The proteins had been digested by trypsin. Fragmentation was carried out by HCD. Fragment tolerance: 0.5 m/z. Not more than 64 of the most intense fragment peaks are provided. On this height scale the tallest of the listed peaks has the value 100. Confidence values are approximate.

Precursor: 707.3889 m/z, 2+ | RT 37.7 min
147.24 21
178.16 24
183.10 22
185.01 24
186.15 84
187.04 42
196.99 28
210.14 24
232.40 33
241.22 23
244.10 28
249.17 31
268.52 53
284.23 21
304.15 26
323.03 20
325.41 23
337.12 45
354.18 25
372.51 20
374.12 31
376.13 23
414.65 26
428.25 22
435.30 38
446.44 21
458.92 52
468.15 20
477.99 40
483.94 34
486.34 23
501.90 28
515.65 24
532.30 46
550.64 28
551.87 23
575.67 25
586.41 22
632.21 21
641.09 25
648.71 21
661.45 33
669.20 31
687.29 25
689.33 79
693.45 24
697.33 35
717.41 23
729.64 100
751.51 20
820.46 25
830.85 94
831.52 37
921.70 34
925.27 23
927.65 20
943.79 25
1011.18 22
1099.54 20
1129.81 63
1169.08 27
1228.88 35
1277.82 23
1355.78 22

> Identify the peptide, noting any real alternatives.
GQVSVITPQGQATK - near certain, 99%

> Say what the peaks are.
{"y(1)": 147.24, "b(2)": 186.15, "b(4)-H2O": 354.18, "b(4)": 372.51, "y(5)-H2O": 486.34, "y(7)": 729.64, "y(8)": 830.85, "y(9)": 943.79, "y(11)": 1129.81, "y(12)": 1228.88}